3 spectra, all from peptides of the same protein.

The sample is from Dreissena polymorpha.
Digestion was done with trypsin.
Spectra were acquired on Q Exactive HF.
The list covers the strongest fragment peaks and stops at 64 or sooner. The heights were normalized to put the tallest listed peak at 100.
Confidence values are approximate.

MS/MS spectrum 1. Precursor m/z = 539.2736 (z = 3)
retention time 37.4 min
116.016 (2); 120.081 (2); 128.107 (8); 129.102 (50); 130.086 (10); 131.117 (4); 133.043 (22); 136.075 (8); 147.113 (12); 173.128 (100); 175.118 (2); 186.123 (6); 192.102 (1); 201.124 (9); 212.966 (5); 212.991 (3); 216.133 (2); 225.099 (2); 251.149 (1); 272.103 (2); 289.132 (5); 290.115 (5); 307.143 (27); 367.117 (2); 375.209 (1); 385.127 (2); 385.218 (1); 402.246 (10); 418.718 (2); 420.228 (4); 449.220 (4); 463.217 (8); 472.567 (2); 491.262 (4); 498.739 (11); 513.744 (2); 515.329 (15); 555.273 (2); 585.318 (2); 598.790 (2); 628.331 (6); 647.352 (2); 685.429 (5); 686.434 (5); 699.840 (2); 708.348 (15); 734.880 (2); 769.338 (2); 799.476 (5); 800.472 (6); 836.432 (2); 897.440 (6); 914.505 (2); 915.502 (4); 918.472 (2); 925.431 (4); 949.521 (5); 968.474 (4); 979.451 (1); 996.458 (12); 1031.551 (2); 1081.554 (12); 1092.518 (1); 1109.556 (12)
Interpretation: SIC(cam)SHLRDGVALC(cam)K
Estimated probability: 0.99
Other contenders: n/a
Peak assignments:
| m/z | ion |
|---|---|
| 129.102 | y(1)-H2O+ |
| 130.086 | y(1)-NH3+ |
| 133.043 | C(cam) immonium |
| 147.113 | y(1)+ |
| 173.128 | a(2)+ |
| 201.124 | b(2)+ |
| 225.099 | internal SH |
| 251.149 | internal HL |
| 289.132 | y(2)-H2O+ |
| 290.115 | y(2)-NH3+ |
| 307.143 | y(2)+ |
| 367.117 | internal C(cam)SH-H2O |
| 385.127 | internal C(cam)SH |
| 385.218 | internal LRD |
| 418.718 | b(7)-H2O++ |
| 420.228 | y(3)+ |
| 472.567 | y(12)+++ |
| 491.262 | y(4)+ |
| 513.744 | b(9)++ |
| 598.790 | b(11)++ |
| 628.331 | y(11)++ |
| 647.352 | y(6)+ |
| 699.840 | y(12)-NH3++ |
| 708.348 | y(12)++ |
| 836.432 | b(7)-H2O+ |
| 918.472 | y(8)+ |
| 1031.551 | y(9)+ |

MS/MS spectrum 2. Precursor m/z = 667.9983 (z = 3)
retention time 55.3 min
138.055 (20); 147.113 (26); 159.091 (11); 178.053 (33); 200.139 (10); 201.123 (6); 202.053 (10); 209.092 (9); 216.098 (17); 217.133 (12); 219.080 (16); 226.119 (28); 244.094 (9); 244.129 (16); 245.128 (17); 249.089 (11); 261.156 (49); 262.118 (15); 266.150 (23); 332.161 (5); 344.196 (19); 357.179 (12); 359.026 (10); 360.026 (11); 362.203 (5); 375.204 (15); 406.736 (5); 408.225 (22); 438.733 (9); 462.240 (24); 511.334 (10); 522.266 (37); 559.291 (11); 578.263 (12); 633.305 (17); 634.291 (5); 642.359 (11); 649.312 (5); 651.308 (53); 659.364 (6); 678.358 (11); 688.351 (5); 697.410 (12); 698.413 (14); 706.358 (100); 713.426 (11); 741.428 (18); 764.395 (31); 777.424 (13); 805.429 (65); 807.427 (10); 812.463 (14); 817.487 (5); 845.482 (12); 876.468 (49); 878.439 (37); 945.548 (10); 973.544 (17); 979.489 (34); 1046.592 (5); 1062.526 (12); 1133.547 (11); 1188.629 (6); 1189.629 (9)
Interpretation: KVM(ox)SPFVAM(ox)TNIENFNK
Estimated probability: 0.99
Other contenders: n/a
Peak assignments:
| m/z | ion |
|---|---|
| 147.113 | y(1)+ |
| 216.098 | internal TN |
| 217.133 | internal PF-CO |
| 219.080 | internal AM(ox) |
| 244.094 | internal EN |
| 244.129 | y(2)-NH3+ |
| 245.128 | internal PF |
| 249.089 | internal M(ox)T |
| 261.156 | y(2)+ |
| 262.118 | internal NF |
| 332.161 | internal SPF |
| 344.196 | internal PFV |
| 357.179 | internal NIE |
| 375.204 | b(3)+ |
| 408.225 | y(3)+ |
| 438.733 | b(8)++ |
| 462.240 | b(4)+ |
| 522.266 | y(4)+ |
| 559.291 | b(5)+ |
| 633.305 | y(5)-H2O+ |
| 634.291 | y(5)-NH3+ |
| 642.359 | b(6)-CH4SO+ |
| 651.308 | y(5)+ |
| 688.351 | b(6)-H2O+ |
| 706.358 | b(6)+ |
| 741.428 | b(7)-CH4SO+ |
| 764.395 | y(6)+ |
| 805.429 | b(7)+ |
| 812.463 | b(8)-CH4SO+ |
| 876.468 | b(8)+ |
| 878.439 | y(7)+ |
| 979.489 | y(8)+ |
| 1062.526 | y(9)-CH4SO+ |

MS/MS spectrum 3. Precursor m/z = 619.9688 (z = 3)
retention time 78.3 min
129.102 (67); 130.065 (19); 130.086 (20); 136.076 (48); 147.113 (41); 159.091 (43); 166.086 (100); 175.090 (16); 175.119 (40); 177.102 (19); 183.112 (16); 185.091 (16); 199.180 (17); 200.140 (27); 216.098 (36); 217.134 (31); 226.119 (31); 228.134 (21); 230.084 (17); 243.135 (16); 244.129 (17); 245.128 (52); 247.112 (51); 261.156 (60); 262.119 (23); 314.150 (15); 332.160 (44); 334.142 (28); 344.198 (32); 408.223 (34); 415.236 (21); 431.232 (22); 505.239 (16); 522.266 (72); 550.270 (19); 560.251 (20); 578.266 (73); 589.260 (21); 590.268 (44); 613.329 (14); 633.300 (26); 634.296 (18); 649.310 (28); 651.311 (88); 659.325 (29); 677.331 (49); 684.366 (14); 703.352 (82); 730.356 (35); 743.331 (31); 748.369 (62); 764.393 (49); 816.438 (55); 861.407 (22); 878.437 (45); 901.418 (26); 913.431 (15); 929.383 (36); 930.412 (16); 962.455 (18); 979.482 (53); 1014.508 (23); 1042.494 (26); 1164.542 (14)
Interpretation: VM(ox)SPFVAMTNIENFNK
Estimated probability: 0.99
Other contenders: n/a
Peak assignments:
| m/z | ion |
|---|---|
| 129.102 | y(1)-H2O+ |
| 130.086 | y(1)-NH3+ |
| 147.113 | y(1)+ |
| 183.112 | b(2)-CH4SO+ |
| 185.091 | internal SP |
| 200.140 | internal NI-CO |
| 216.098 | internal TN |
| 217.134 | internal PF-CO |
| 228.134 | internal NI |
| 243.135 | internal IE |
| 244.129 | y(2)-NH3+ |
| 245.128 | internal PF |
| 247.112 | b(2)+ |
| 261.156 | y(2)+ |
| 262.119 | internal NF |
| 314.150 | internal SPF-H2O |
| 332.160 | internal SPF |
| 334.142 | b(3)+ |
| 344.198 | internal PFV |
| 408.223 | y(3)+ |
| 415.236 | internal PFVA |
| 431.232 | internal SPFV |
| 505.239 | y(4)-NH3+ |
| 522.266 | y(4)+ |
| 550.270 | a(5)+ |
| 560.251 | b(5)-H2O+ |
| 578.266 | b(5)+ |
| 633.300 | y(5)-H2O+ |
| 651.311 | y(5)+ |
| 659.325 | b(6)-H2O+ |
| 677.331 | b(6)+ |
| 730.356 | b(7)-H2O+ |
| 748.369 | b(7)+ |
| 764.393 | y(6)+ |
| 861.407 | b(8)-H2O+ |
| 878.437 | y(7)+ |
| 962.455 | b(9)-H2O+ |
| 979.482 | y(8)+ |
| 1164.542 | y(10)-NH3+ |

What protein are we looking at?
Calponin-homology (CH) domain-containing protein (DPMN_010357, A0A9D4S1G5).

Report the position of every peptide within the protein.
SICSHLRDGVALCK (58-71), KVMSPFVAMTNIENFNK (90-106), VMSPFVAMTNIENFNK (91-106).

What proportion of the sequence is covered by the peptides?
19% of the protein: 31 of 166 residues.